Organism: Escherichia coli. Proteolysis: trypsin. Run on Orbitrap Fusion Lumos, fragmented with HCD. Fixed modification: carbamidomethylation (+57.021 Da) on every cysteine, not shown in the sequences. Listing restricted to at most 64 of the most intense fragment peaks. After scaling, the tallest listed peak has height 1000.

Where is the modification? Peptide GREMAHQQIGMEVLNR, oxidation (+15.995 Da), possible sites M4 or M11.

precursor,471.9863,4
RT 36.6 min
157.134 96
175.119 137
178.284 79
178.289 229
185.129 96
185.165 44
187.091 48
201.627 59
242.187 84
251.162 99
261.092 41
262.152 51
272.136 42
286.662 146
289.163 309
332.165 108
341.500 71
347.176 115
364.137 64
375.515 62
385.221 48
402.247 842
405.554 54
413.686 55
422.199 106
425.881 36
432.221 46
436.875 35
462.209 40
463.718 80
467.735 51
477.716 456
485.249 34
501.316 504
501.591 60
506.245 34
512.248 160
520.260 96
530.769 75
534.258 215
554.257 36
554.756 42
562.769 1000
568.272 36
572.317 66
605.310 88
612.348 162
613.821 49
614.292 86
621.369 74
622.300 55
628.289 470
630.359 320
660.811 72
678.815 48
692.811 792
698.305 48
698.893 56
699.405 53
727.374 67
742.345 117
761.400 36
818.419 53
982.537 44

The ions b8 2+ at 477.716, b9 2+ at 534.258 and b10 2+ at 562.769 fit M4 and not M11. The modification is located at M4, i.e. GREM[Oxidation]AHQQIGMEVLNR.

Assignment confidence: 0.99
Ion assignments: y1 (175.12), y3 2+ (201.63), y4 2+ (251.16), ME internal (261.09), y2-NH3 (272.14), y2 (289.16), b10 3+ (375.52), y3-NH3 (385.22), y3 (402.25), b7 2+ (413.69), b12 3+ (462.21), b8 2+ (477.72), y4 (501.32), b9 2+ (534.26), b10-NH3 2+ (554.26), b10-NH3 2+ 13C (554.76), b10 2+ (562.77), y5-H2O (612.35), b11 2+ (628.29), y5 (630.36), b12 2+ (692.81), b6 (698.31), b13 2+ (742.35), y6 (761.40), y7 (818.42)